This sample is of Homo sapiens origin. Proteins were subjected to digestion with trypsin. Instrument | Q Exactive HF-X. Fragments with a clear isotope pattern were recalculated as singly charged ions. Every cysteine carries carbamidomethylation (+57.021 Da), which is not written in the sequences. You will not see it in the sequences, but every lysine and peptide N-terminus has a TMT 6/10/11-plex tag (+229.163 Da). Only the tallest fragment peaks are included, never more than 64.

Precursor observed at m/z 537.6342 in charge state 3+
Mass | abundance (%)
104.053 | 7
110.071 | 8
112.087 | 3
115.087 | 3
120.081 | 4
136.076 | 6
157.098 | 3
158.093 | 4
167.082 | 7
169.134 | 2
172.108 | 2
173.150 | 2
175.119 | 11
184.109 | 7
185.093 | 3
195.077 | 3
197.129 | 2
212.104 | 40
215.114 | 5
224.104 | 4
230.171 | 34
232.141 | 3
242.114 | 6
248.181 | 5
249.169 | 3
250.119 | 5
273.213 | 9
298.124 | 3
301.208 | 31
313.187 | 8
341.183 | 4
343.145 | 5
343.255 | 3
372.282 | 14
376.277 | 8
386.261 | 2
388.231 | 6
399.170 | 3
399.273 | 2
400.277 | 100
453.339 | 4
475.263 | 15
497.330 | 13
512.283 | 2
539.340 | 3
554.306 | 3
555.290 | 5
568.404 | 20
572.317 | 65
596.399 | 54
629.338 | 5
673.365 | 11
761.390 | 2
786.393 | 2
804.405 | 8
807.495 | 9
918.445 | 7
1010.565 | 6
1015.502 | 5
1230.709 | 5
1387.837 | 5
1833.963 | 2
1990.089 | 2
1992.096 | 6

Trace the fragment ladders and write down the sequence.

Precursor record: m/z 537.6342 | charge 3+ | neutral mass 1609.881 Da.

In the y series, reading runs from the C-terminus and begins at water plus a proton (19.018):
y1 175.119: +156.101 = R
y2 232.141: +57.022 = G
y? 388.231: +156.090 = perhaps R, or G + V (order unknown)
y? 475.263: +87.032 = S
y? 572.317: +97.054 = P
y? 673.365: +101.048 = T
y? 804.405: +131.040 = M
y? 918.445: +114.040 = N
y? 1015.502: +97.057 = P
From the final y ion to the whole peptide (MH+): 595.39 = a gap (residues unknown)

The b series goes from the N-terminus, and its starting value is a proton (1.007):
b1 301.208: +300.201 = A with the terminal +229.16
b2 400.277: +99.069 = V
b3 497.330: +97.053 = P
b4 596.399: +99.069 = V
b6 807.495: +211.096 = perhaps N + P (order unknown)

Together the steps give AVPVPNMTPS<gap 156.090>GR, with each open stretch written as its mass.

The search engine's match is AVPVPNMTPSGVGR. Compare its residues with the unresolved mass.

The gap of 156.090 is GV, calculated 156.090.
The whole peptide comes to 1609.881 Da, against 1609.881 measured.

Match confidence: 0.99
Peak annotations:
104.05,Imm-M
112.09,Imm-R-NH3
157.10,int(GV)
158.09,y1-NH3
167.08,int(PS-H2O)
169.13,int(VP-CO)
175.12,y1
184.11,int(PN-CO)
185.09,int(PS)
197.13,int(VP)
212.10,int(PN)
215.11,y2-NH3
224.10,int(PSG-H2O)
230.17,intact tag
232.14,y2
242.11,int(PSG)
273.21,a1
301.21,b1
341.18,int(PSGV)
343.15,int(PNM)
372.28,a2
388.23,y4
400.28,b2
475.26,y5
497.33,b3
554.31,y6-H2O
555.29,y6-NH3
568.40,a4
572.32,y6
596.40,b4
673.37,y7
786.39,y8-H2O
804.41,y8
807.50,b6
918.45,y9
1015.50,y10